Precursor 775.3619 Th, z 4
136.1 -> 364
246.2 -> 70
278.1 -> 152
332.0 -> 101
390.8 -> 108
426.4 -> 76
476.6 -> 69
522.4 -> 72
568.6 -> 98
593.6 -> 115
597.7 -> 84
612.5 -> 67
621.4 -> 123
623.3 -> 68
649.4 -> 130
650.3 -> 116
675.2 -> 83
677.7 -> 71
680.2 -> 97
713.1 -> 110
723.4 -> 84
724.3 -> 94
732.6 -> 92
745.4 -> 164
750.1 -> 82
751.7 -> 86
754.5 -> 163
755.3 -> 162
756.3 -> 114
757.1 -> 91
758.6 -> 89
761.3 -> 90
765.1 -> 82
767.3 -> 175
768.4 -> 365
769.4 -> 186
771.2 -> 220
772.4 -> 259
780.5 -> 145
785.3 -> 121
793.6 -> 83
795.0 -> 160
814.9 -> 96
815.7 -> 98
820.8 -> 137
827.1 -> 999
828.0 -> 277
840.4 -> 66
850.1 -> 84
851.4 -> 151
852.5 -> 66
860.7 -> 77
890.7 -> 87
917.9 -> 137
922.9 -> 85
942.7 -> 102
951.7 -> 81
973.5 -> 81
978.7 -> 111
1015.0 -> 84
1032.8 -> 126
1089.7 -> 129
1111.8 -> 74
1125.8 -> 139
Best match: GGYFPVPPQDSAQDMRGEMLAAMQSMGVK (confidence 90%)
Modifications: none | Chemical formula: C132H208N36O42S4 | Calculated monoisotopic mass: 3097.4130 Da | Error: +1.8 ppm | Bond coverage: 8 of 28 | From protein: Glutamine synthetase (glnA, A0A1S1P5A7) | Observed mass: 3097.418 Da | Stretches of unproven order: G1-Y3, F4-P5, P7-M19, L20-A21, Q24-G27, V28-K29
Fragment assignments:
136.1: Imm-Y
246.2: y2
278.1: b3
390.8: y7(2+)
426.4: y8(2+)
522.4: b5
621.4: b6
649.4: y6
771.2: p-H2O(4+)
780.5: y7
827.1: y23(3+)
851.4: y8
852.5: y8+i
1032.8: b19(2+)

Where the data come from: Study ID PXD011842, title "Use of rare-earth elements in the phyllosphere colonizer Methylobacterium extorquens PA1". Derived from Methylorubrum extorquens PA1. The sample: strain: PA1; material: bacterial cells; setting: in planta (Arabidopsis thaliana phyllosphere). The digestion used trypsin. Tandem mass spectra were obtained on Orbitrap Fusion by means of HCD fragmentation. Fragments were measured at unit resolution, so match them within 0.5 m/z.